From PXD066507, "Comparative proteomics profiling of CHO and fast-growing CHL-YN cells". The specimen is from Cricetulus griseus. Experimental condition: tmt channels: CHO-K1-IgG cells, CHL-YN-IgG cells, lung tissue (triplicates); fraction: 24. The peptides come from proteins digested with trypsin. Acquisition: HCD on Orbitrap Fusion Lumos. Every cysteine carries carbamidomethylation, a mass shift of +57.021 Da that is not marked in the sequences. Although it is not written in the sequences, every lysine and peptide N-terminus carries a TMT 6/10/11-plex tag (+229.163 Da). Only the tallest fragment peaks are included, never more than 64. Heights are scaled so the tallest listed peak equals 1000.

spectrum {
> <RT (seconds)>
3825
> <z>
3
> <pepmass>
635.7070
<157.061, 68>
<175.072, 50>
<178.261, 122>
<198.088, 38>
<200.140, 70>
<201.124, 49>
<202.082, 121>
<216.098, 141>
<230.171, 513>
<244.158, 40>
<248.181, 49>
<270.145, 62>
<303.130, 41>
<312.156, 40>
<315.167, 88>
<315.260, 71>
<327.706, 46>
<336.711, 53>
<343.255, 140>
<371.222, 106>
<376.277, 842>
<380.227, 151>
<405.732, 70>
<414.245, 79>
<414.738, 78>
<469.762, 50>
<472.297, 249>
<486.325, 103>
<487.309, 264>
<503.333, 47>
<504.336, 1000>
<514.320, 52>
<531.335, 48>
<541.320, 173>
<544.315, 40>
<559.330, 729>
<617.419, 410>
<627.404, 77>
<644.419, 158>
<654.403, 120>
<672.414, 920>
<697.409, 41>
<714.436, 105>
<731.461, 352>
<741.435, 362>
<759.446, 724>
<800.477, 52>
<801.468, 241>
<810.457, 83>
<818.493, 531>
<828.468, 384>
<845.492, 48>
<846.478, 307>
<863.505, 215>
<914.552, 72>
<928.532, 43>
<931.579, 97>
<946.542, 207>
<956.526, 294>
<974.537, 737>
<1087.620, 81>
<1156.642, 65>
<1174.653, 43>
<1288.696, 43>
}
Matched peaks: 376.277 y(1)+; 504.336 y(2)+; 617.419 y(3)+; 731.461 y(4)+; 818.493 y(5)+; 931.579 y(6)+; 343.255 b(1)+; 472.297 b(2)+; 559.330 b(3)+; 672.414 b(4)+; 759.446 b(5)+; 846.478 b(6)+; 974.537 b(7)+; 1087.620 b(8)+; 1174.653 b(9)+; 1288.696 b(10)+; 486.325 y(2)-H2O+; 487.309 y(2)-NH3+; 244.158 y(2)-NH3++; 714.436 y(4)-NH3+; 800.477 y(5)-H2O+; 801.468 y(5)-NH3+; 914.552 y(6)-NH3+; 541.320 b(3)-H2O+; 654.403 b(4)-H2O+; 741.435 b(5)-H2O+; 828.468 b(6)-H2O+; 956.526 b(7)-H2O+; 1156.642 b(9)-H2O+; 315.260 a(1)+; 531.335 a(3)+; 644.419 a(4)+; 946.542 a(7)+; 157.061 int SS-H2O; 175.072 int SS; 198.088 int SQ-H2O; 201.124 int SL; 202.082 int SN; 216.098 int SQ; 303.130 int SSQ; 315.167 int LSN; 230.171 cleaved tag
Peptide: IESLSSQLSNLQK (very strong, 99%)
Mods: only the fixed ones | Calculated monoisotopic mass: 1904.0984 Da | Mass error: +0.4 ppm | Matched intensity: 87% | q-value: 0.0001 | Residues whose order the peaks leave open: none